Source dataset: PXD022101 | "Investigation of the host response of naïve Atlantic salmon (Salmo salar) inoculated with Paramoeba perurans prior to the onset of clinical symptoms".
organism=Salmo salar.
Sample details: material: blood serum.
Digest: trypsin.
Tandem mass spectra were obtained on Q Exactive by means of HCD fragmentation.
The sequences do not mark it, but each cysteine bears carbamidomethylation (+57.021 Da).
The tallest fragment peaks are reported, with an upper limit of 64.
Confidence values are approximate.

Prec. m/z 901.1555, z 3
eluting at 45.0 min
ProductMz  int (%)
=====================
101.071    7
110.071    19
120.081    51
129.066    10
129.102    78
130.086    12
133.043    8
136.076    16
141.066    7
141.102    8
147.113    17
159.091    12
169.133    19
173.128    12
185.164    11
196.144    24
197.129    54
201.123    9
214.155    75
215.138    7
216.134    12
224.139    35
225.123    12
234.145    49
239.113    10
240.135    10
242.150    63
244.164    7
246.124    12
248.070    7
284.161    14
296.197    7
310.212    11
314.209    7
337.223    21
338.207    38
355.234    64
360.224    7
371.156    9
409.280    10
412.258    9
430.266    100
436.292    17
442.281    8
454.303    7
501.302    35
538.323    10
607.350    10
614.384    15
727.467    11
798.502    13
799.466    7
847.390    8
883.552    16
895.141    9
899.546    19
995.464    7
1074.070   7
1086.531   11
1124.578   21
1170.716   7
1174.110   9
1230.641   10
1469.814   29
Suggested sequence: QLLVTSSCSQKPSDASLTALLAPVSK (confident, 99%)
Chemical formula: C116H201N31O40S | Theoretical neutral mass: 2700.4368 Da | Error: +2.9 ppm | Bonds covered: 15 of 25 | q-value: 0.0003 | Protein: Adenylyl cyclase-associated protein (CAP1, B5X2E1) | Protein positions: 80-105 | Species: Salmo salar | Stretches of unproven order: Q1-L2, S6-Q10, P12-D14, A15-L17, P23-V24
Identified fragments: {"y4": 430.266, "y1-H2O": 129.102, "a2": 214.155, "b3": 355.234, "b2": 242.150, "int PV": 197.129, "y2": 234.145, "b3-NH3": 338.207, "b2-H2O": 224.139, "y5": 501.302, "y15": 1469.814, "y22(2+)": 1124.578, "b3-H2O": 337.223, "int PV-CO": 169.133, "y9": 899.546, "y1": 147.113, "b4-H2O": 436.292, "y6": 614.384, "int PVS": 284.161, "y8": 798.502, "y2-H2O": 216.134, "int VT-CO": 173.128, "b2-NH3": 225.123, "y1-NH3": 130.086, "y7": 727.467, "b10-H2O": 1086.531, "b5-NH3": 538.323, "y24(2+)": 1230.641, "int VT": 201.123, "y23(2+)": 1174.110, "parent-H2O(3+)": 895.141, "y4-H2O": 412.258, "int PSDA": 371.156, "imm(C(cam))": 133.043, "int LT": 215.138, "y12": 1170.716, "int SC": 248.070, "a1": 101.071, "b4": 454.303, "int LVT": 314.209, "y16(2+)": 799.466, "y21(2+)": 1074.070, "int LVT-H2O": 296.197}